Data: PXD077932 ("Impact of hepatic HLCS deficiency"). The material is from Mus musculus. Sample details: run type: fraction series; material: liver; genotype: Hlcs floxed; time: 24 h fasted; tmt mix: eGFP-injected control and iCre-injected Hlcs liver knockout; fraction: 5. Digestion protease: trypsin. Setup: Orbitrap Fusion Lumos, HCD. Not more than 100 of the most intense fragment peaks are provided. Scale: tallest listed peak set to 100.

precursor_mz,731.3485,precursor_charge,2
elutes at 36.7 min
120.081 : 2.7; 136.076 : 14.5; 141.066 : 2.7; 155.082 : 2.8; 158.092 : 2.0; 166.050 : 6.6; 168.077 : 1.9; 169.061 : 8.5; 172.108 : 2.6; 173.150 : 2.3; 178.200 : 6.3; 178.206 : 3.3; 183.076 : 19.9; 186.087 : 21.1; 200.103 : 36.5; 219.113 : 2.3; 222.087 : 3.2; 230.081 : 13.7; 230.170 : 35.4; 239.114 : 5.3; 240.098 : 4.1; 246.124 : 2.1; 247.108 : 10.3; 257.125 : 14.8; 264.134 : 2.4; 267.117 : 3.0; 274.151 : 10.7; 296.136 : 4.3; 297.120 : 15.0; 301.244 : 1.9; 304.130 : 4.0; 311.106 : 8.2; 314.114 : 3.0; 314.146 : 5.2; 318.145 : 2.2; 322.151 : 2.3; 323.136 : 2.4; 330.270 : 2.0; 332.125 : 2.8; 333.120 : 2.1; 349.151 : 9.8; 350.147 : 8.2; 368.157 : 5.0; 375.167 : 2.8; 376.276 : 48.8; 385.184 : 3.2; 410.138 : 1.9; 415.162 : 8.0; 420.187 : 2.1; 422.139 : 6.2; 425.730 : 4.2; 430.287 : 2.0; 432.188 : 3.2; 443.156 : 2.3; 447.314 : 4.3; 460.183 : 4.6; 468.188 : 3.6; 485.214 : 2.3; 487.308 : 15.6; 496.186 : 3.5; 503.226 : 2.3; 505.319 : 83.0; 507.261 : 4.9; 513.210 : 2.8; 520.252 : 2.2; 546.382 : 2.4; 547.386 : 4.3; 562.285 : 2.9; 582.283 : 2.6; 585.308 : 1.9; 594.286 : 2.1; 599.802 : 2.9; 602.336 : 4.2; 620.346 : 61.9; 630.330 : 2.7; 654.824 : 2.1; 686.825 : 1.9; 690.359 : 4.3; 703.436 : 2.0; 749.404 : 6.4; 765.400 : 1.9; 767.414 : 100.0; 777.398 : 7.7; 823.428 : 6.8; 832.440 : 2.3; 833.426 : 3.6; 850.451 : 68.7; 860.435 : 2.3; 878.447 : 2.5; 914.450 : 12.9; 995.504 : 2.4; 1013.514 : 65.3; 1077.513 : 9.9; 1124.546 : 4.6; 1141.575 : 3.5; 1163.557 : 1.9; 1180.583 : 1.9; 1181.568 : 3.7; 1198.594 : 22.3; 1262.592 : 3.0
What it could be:
#1 AQGQYM[Oxidation]FDEK[TMT6plex]: 0.99
Calculated monoisotopic mass: 1460.6809 Da | Precursor error: +1.1 ppm | Explained intensity: 73% | Backbone bonds with an ion: 8 of 9 | Precursor neutral mass: 1460.682 Da | Order not shown by the fragments: A1-Q2
What each peak is: 376.276 [y1] | 505.319 [y2] | 620.346 [y3] | 767.414 [y4] | 914.450 [y5] | 1077.513 [y6] | 1262.592 [y8] | 200.103 [b2] | 257.125 [b3] | 385.184 [b4] | 487.308 [y2-H2O] | 602.336 [y3-H2O] | 749.404 [y4-H2O] | 850.451 [y5-CH4SO] | 1013.514 [y6-CH4SO] | 1141.575 [y7-CH4SO] | 594.286 [y7-H2O++] | 1198.594 [y8-CH4SO] | 686.825 [y9-H2O++] | 183.076 [b2-NH3] | 239.114 [b3-H2O] | 240.098 [b3-NH3] | 368.157 [b4-NH3] | 172.108 [a2] | 158.092 [int. QG-CO] | 186.087 [int. QG] | 311.106 [int. YM[Oxidation]] | 314.146 [int. QGQ] | 349.151 [int. GQY] | 410.138 [int. M[Oxidation]FD] | 496.186 [int. GQYM[Oxidation]] | 120.081 [immonium F] | 136.076 [immonium Y] | 230.170 [tag ion]